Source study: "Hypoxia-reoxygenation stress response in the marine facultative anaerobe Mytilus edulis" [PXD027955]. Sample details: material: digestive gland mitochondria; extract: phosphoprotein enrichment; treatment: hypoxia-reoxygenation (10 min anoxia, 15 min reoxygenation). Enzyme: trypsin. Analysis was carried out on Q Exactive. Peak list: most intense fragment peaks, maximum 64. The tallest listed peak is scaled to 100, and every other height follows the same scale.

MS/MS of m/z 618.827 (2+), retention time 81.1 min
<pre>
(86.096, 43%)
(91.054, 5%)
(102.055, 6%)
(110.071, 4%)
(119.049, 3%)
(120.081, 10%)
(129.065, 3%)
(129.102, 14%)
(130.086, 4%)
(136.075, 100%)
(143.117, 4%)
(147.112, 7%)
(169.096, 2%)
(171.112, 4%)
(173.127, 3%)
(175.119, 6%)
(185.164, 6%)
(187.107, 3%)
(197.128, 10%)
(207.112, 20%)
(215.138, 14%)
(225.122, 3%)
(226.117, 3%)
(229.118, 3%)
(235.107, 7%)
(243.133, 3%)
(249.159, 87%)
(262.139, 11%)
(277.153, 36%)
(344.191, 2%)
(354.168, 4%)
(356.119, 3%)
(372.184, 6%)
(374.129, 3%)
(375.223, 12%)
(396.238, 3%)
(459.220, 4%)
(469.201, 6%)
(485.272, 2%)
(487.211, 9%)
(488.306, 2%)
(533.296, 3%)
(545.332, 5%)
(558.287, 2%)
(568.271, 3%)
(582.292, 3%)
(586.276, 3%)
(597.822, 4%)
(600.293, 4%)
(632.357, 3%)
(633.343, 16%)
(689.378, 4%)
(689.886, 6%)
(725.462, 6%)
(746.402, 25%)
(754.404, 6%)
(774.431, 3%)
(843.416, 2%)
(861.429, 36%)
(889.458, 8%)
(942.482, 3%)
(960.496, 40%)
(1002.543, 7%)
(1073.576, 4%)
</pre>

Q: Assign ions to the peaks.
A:
mz,ion
147.11,y1
262.14,y2
375.22,y3
488.31,y4
545.33,y5
632.36,y6
689.38,y7
746.40,y8
861.43,y9
960.50,y10
1073.58,y11
277.15,b2
129.10,y1-H2O
130.09,y1-NH3
843.42,y9-H2O
942.48,y10-H2O
249.16,a2
143.12,internal GL-CO
171.11,internal GL
229.12,internal ID
86.10,L/I immonium
136.08,Y immonium

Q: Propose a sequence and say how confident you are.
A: YLVDGGSGLIDK (99%)

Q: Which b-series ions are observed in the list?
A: b2.